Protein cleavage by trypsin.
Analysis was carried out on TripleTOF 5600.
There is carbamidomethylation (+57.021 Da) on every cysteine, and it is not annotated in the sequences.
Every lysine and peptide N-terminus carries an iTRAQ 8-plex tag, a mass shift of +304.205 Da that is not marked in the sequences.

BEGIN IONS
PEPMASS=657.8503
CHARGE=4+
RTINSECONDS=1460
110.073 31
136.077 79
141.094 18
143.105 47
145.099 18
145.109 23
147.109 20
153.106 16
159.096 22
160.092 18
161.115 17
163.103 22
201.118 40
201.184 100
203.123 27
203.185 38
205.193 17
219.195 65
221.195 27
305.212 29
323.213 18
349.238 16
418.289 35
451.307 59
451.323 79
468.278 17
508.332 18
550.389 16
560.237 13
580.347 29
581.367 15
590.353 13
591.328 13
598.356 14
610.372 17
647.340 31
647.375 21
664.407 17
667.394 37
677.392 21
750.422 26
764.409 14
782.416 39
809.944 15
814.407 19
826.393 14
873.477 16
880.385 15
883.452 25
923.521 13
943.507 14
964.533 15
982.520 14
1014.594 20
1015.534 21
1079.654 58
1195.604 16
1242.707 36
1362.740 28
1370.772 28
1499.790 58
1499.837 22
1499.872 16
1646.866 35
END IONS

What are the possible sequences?
1. LNDKYQEFVTDSEK | almost certain, 99%

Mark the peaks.
ion	m/z
y1 +K	451.323
y2 +E	580.347
y3 +S	667.394
y4 +D	782.416
y5 +T	883.452
y6 +V	982.520
b1 +L	418.289
b3 +ND	647.375
b4 +K	1079.654
b5 +Y	1242.707
b6 +Q	1370.772
b7 +E	1499.837
b7²⁺	750.422
b8 +F	1646.866
b9²⁺ +V	873.477
y4-H2O	764.409
y6-H2O	964.533
b6-NH3²⁺	677.392
imm. Y	136.077

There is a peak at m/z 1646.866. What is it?
The signal at m/z 1646.866 corresponds to b8, namely the first 8 residues (LNDKYQEF), charge 1+.

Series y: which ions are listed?
y1, y2, y3, y4, y5 and y6.

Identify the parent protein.
Uncharacterized protein (Ahy_A07g037359, A0A445CIH8), residues 647 to 660.